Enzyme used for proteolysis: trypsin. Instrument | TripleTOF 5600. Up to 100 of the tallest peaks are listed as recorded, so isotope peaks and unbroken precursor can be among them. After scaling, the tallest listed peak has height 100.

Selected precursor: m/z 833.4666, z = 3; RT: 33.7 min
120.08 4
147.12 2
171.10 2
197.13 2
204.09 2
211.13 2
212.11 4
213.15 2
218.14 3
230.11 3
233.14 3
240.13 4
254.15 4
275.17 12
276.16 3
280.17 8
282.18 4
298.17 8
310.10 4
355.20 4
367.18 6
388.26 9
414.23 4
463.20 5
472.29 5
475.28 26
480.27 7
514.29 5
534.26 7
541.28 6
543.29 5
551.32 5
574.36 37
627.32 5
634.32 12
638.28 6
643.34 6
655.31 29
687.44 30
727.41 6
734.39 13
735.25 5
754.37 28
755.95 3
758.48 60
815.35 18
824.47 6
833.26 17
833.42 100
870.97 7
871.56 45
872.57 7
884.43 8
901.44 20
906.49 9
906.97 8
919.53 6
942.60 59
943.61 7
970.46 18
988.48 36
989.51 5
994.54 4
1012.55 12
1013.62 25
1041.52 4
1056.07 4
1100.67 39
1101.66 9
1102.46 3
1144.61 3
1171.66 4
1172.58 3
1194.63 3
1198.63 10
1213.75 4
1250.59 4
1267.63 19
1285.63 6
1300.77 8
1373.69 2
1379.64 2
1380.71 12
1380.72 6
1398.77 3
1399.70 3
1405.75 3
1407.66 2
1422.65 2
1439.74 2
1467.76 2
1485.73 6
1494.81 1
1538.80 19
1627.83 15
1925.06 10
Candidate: NPDTNIVFSPLSISAALALVSLGAK (0.80); alternatively NPDTNIVFSPLSISAALAIVSLGAK (0.15)
Mass alone cannot separate the I and L versions.
Neutral mass: 2497.378 Da
Identified fragments (first sequence):
* 120.08 = F immonium
* 230.11 = internal SAA
* 275.17 = y3
* 298.17 = internal SPL
* 310.10 = b3-NH3
* 388.26 = y4
* 475.28 = y5
* 574.36 = y6
* 638.28 = b6-NH3
* 655.31 = b6
* 687.44 = y7
* 754.37 = b7
* 758.48 = y8
* 871.56 = y9
* 872.57 = y9 isotope
* 884.43 = b8-NH3
* 901.44 = b8
* 942.60 = y10
* 943.61 = y10 isotope
* 970.46 = b9-H2O
* 988.48 = b9
* 1013.62 = y11
* 1100.67 = y12
* 1198.63 = b11
* 1213.75 = y13
* 1267.63 = b12-H2O
* 1285.63 = b12
* 1300.77 = y14
* 1380.71 = b13-H2O
* 1467.76 = b14-H2O
* 1485.73 = b14
* 1538.80 = b15-H2O
* 1627.83 = b16
* 1925.06 = b19